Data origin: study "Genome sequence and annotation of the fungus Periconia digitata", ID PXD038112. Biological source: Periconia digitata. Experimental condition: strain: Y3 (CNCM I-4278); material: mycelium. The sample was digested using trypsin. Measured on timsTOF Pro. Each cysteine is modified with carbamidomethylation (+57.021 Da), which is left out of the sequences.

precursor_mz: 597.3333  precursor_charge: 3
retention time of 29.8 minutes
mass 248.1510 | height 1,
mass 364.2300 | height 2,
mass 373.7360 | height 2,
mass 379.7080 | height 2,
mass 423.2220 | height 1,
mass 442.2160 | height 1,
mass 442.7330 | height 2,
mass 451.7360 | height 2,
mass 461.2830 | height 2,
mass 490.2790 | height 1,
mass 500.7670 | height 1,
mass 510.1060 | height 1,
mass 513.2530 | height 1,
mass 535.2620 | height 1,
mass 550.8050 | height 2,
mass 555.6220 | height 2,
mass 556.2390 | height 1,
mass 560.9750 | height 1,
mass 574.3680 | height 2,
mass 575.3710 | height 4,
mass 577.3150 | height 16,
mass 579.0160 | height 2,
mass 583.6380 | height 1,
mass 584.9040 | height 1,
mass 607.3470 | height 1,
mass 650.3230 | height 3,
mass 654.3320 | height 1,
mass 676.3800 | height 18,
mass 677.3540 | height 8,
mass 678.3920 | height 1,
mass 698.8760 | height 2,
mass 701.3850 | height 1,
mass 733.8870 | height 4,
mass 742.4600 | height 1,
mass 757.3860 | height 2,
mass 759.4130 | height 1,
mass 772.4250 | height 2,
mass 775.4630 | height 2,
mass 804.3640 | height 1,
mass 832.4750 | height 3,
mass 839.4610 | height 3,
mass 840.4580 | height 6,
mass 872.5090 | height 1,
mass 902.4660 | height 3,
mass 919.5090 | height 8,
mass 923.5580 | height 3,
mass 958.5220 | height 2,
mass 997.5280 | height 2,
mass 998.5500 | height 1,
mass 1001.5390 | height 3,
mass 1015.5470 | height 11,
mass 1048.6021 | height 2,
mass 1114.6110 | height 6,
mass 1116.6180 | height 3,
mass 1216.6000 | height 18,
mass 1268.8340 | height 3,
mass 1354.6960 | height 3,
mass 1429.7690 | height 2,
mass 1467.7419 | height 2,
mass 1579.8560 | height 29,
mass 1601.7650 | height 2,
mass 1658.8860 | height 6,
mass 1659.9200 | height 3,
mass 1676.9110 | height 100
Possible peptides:
  LPLLHPAESGVVSLETK: 0.99
Mods: none
Molecular formula: C81H136N20O25
Calculated monoisotopic mass: 1788.9985 Da
Share of listed intensity explained: 71%
Cleavages seen: 12 of 16
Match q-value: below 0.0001
Source protein: Double-strand-break repair protein rad21 (PDIGIT_LOCUS7648, A0A9W4UGI2)
Location: 485-501
Residues the ladder does not order: P6-A7, L14-K17
What each peak is: 364.23 LLH internal; 451.74 y9-NH3++; 461.28 PLLH internal; 490.28 y4; 574.37 b5; 577.32 y5; 607.35 b12++; 676.38 y6; 677.35 y13++; 733.89 y14++; 742.46 b7; 775.46 y7; 832.48 y8; 902.47 y9-NH3; 919.51 y9; 958.52 b9; 997.53 b10-H2O; 1015.55 b10; 1114.61 b11; 1579.86 y15; 1658.89 y16-H2O; 1659.92 y16-NH3; 1676.91 y16